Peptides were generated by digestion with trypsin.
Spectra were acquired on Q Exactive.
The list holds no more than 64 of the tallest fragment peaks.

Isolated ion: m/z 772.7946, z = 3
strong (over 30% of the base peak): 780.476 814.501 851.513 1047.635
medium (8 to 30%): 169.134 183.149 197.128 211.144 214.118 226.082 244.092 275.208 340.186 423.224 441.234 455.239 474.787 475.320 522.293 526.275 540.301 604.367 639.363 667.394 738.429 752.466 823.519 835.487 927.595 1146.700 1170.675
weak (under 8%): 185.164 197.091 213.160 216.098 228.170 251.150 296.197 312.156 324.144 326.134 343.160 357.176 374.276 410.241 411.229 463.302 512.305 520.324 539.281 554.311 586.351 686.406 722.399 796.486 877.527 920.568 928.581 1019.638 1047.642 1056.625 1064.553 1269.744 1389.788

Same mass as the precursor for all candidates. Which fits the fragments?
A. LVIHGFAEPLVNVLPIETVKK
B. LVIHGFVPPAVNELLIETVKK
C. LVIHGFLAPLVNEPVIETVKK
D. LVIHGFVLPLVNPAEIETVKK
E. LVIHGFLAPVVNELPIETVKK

Answer: E

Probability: 0.99
Peak annotations: int(PV-CO) at 169.13, int(LP-CO) at 183.15, a2 at 185.16, int(PV) at 197.13, int(LP) at 211.14, b2 at 213.16, int(VN) at 214.12, int(NE-CO) at 216.10, int(NE-H2O) at 226.08, int(VK) at 228.17, int(NE) at 244.09, int(IH) at 251.15, y2 at 275.21, int(PVV) at 296.20, int(ELP) at 340.19, int(VNE) at 343.16, int(NEL) at 357.18, y3 at 374.28, int(PVVN) at 410.24, int(PIET) at 441.23, int(IHGF) at 455.24, b4 at 463.30, b9++ at 474.79, y4 at 475.32, b5 at 520.32, int(PVVNE) at 539.28, int(PIETV) at 540.30, y5-H2O at 586.35, y5 at 604.37, b6 at 667.39, b7 at 780.48, y7-H2O at 796.49, y7 at 814.50, a8 at 823.52, b8 at 851.51, y8 at 927.60, a10 at 1019.64, b10 at 1047.64, y9 at 1056.63, b11 at 1146.70, y10 at 1170.68, y11 at 1269.74, b13 at 1389.79